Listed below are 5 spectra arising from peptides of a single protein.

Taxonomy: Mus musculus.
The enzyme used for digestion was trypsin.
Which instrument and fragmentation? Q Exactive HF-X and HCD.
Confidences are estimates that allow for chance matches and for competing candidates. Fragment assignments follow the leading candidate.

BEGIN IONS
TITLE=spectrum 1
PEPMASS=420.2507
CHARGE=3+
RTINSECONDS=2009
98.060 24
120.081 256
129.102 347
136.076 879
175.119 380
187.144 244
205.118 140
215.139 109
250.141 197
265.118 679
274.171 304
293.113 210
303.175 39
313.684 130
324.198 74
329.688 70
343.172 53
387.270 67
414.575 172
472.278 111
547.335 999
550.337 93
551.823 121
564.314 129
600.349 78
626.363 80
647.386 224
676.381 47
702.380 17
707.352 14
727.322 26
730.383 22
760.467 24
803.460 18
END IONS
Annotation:
175.119,y1+ +R
387.270,y3+ +VL
550.337,y4+ +Y
647.386,y5+ +P
324.198,y5++
760.467,y6+ +I
551.823,y9++ +GER
343.172,b3+ +RGE
250.141,b4++ +R
414.575,parent-NH3+++
136.076,imm Y
Interpretation: RGERIPYVLR
Reliability: almost certain, 99%
Other candidates: -

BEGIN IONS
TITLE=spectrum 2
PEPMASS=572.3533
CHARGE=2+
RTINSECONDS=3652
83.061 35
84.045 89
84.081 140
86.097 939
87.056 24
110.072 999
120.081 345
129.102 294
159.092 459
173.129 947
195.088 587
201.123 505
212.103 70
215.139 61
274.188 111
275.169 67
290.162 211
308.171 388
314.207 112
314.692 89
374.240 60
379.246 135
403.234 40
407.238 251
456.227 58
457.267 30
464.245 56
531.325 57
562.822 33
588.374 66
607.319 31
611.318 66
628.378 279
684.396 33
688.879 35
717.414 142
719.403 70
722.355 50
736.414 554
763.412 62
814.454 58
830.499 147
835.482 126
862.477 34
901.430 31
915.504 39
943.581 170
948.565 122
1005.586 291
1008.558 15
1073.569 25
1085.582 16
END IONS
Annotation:
275.169,y2+ +QK
374.240,y3+ +V
588.374,y5+ +TL
717.414,y6+ +E
830.499,y7+ +L
943.581,y8+ +I
201.123,b2+ +TV
314.207,b3+ +I
129.102,y1-H2O+
407.238,y7-NH3++
173.129,a2+
457.267,int(ILET)
84.045,imm E-H2O
84.081,imm K-NH3
86.097,imm L/I
Interpretation: TVILETLVQK
Reliability: almost certain, 99%
Other candidates: -
Probable second peptide in the scan: HGLVPFAFVR, 2+, precursor 571.83. Ions: b2+ 195.088, y2+ 274.188, b3+ 308.171, y6+ 736.414, y7+ 835.482, y8+ 948.565, y9+ 1005.586

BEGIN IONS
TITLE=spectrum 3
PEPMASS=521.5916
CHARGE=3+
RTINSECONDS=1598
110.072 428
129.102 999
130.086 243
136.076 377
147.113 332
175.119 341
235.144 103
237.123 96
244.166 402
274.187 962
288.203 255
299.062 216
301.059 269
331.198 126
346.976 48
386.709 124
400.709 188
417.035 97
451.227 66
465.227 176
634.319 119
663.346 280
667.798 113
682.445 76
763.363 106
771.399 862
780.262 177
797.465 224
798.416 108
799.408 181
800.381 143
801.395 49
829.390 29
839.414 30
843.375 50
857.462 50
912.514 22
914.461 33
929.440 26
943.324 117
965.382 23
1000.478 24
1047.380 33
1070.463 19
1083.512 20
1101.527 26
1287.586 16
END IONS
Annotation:
147.113,y1+ +K
634.319,y5+
763.363,y6+ +E
663.346,b5+
400.709,b6++ +H
929.440,b7+ +E
465.227,b7++
1000.478,b8+ +A
1101.527,b9+ +T
129.102,y1-H2O+
130.086,y1-NH3+
1083.512,b9-H2O+
110.072,imm H
136.076,imm Y
Interpretation: IRTYEHEATWEK
Reliability: almost certain, 99%
Other candidates: -

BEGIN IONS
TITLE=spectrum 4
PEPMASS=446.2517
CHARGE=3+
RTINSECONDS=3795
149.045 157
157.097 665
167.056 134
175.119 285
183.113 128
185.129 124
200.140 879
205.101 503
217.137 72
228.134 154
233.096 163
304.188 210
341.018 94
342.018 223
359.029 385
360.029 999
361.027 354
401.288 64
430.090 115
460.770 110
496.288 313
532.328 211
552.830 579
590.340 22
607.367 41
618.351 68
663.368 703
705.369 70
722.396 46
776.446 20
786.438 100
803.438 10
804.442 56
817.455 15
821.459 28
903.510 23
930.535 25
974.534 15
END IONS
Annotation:
175.119,y1+ +R
607.367,y4+ +YLR
304.188,y4++
722.396,y5+ +D
821.459,y6+ +V
460.770,y7++ +V
496.288,y8++ +A
552.830,y9++ +L
618.351,y10++ +M
233.096,b2+ +TM
590.340,y4-NH3+
705.369,y5-NH3+
804.442,y6-NH3+
903.510,y7-NH3+
974.534,y8-NH3+
205.101,a2+
Interpretation: TMLAVVDYLRR
Reliability: almost certain, 99%
Other candidates: -

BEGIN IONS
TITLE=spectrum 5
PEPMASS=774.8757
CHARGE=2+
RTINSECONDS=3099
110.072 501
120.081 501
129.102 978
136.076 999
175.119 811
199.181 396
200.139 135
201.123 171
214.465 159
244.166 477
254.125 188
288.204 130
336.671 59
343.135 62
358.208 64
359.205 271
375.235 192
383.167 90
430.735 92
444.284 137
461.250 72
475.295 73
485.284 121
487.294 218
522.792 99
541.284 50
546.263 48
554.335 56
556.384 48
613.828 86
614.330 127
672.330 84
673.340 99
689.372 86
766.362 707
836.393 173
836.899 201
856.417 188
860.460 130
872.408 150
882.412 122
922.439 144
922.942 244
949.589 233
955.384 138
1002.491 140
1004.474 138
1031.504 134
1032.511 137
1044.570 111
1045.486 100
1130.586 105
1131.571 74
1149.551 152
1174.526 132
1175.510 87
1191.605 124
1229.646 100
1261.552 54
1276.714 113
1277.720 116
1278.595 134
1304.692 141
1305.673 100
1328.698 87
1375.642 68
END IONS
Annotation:
175.119,y1+ +R
288.204,y2+ +L
375.235,y3+ +S
1002.491,y8+
1149.551,y9+ +F
1278.595,y10+ +E
882.412,b7+
1045.486,b8+ +Y
1174.526,b9+ +E
1261.552,b10+ +S
358.208,y3-NH3+
254.125,b2-NH3+
383.167,b3-NH3+
766.362,parent-NH3++
120.081,imm F
136.076,imm Y
Interpretation: NREFSTFYESLR
Reliability: almost certain, 99%
Other candidates: -

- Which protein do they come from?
  Serine-protein kinase ATM (Atm, Q62388).